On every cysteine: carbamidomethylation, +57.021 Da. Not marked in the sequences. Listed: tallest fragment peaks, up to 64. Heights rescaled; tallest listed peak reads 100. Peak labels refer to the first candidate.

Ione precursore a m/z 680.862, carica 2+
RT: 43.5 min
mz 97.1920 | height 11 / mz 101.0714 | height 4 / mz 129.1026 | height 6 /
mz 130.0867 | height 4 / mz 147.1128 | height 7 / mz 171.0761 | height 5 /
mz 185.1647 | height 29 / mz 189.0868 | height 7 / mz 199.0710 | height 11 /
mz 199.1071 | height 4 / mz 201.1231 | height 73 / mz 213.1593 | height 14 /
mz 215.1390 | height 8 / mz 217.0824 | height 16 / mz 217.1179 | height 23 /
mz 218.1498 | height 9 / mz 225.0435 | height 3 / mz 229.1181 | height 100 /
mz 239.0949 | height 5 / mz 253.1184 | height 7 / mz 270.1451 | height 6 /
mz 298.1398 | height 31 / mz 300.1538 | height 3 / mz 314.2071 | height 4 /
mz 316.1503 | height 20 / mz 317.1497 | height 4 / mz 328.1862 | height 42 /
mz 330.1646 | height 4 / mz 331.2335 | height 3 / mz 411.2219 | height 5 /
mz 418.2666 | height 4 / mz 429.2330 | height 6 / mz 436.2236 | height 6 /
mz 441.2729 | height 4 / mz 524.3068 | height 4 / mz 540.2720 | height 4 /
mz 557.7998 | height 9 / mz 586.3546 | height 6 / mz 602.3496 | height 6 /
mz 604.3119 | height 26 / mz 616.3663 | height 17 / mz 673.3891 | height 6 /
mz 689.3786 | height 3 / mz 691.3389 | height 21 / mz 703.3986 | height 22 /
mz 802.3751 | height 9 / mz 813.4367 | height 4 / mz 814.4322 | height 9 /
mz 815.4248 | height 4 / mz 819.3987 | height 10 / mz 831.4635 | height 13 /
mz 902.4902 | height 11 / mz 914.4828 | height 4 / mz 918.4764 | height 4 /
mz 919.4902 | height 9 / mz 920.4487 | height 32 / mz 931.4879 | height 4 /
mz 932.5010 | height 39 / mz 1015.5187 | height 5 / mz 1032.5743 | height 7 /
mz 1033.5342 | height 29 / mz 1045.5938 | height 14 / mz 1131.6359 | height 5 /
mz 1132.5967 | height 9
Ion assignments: 147.1128 (y1), 218.1498 (y2), 331.2335 (y3), 418.2666 (y4), 586.3546 (y6), 673.3891 (y7), 902.4902 (y9), 1033.5342 (y10), 1132.5967 (y11), 229.1181 (b2), 328.1862 (b3), 129.1026 (y1-H2O), 130.0867 (y1-NH3), 314.2071 (y3-NH3), 1015.5187 (y10-H2O), 557.7998 (y11-H2O++), 201.1231 (a2), 101.0714 (imm(Q))
Match: DIVMTQSPASLAK [0.99]
Chemical formula: C58H101N15O20S | Monoisotopic mass: 1359.7068 Da | Explained intensity: 40% | Cleavages seen: 9 of 12 | Protein match: Ig-like domain-containing protein (G3U8N1) | Taxon: Loxodonta africana | Precursor neutral mass: 1359.709 Da | Residues whose order the peaks leave open: D1-I2, T5-Q6, P8-A9

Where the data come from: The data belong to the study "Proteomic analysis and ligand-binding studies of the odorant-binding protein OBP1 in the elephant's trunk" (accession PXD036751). Sampled organism(s): Loxodonta africana. Proteomic characterisation of proteins in African elephant trunk wash, focused on the odorant-binding protein OBP1 and its post-translational modifications (acetylation, phosphorylation, O-glycosylation). Trunk wash proteins were separated by SDS-PAGE or anion-exchange chromatography and analysed by nanoLC-MS/MS; recombinant OBP1 expressed in Pichia pastoris was compared for modifications and ligand binding. Trunk wash centrifuged, dialysed, concentrated; SDS-PAGE gel portions or anion-exchange fractions in-gel reduced, alkylated, trypsin digested, ZipTip desalted; nanoLC C18 (PepMap) Q Exactive Plus, positive mode DDA top10 HCD. The protease here was trypsin. Instrument used: Q Exactive Plus. Fragmentation used: HCD.